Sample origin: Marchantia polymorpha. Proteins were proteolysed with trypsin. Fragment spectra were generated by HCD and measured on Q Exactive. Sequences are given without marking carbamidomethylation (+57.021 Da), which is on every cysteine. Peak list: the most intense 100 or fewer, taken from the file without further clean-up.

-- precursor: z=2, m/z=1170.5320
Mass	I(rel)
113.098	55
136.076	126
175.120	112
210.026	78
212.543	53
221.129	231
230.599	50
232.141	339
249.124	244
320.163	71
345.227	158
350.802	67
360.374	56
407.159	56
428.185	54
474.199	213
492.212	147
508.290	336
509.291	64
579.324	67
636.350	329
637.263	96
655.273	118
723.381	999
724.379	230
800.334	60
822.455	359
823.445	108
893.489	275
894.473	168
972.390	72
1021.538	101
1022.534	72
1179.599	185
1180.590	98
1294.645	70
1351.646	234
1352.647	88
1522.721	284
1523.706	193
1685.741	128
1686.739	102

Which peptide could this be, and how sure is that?
1. TFAGDYYGNGDGTQAVSGAYLGR | confident, 99%

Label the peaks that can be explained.
136.076 imm(Y), 175.120 y1, 221.129 a2, 232.141 y2, 249.124 b2, 320.163 b3, 345.227 y3, 407.159 int. AGDY, 474.199 b5-H2O, 492.212 b5, 508.290 y4, 509.291 y4 isotope, 579.324 y5, 636.350 y6, 637.263 b6-H2O, 655.273 b6, 723.381 y7, 724.379 y7 isotope, 800.334 b7-H2O, 822.455 y8, 893.489 y9, 972.390 b9-NH3, 1021.538 y10, 1022.534 y10 isotope, 1179.599 y12, 1294.645 y13, 1351.646 y14, 1352.647 y14 isotope, 1522.721 y16

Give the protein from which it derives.
Uncharacterized protein (AXG93_3556s1030, A0A176WJB8), residues 943 to 965.

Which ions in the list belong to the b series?
b2, b3, b5 and b6.